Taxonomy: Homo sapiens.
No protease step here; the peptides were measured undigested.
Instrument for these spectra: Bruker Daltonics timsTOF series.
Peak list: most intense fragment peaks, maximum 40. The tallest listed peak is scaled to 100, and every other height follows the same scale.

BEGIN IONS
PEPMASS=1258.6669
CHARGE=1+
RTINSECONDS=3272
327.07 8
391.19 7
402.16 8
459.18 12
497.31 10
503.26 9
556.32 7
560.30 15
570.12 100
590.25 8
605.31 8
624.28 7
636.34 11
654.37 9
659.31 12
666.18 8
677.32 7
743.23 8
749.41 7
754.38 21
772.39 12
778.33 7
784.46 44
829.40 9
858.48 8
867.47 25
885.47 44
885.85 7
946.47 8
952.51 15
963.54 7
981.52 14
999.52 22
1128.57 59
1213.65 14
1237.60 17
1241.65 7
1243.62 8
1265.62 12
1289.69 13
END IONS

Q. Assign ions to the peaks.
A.
- y_7, 784.46
- b_8, 885.47
- b_9, 999.52
- b_7-H2O, 754.38
- b_7, 772.39
- b_6, 659.31
- precursor-NH3, 1241.65

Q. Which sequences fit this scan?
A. TEMLPSILNQL
Certainty: 0.99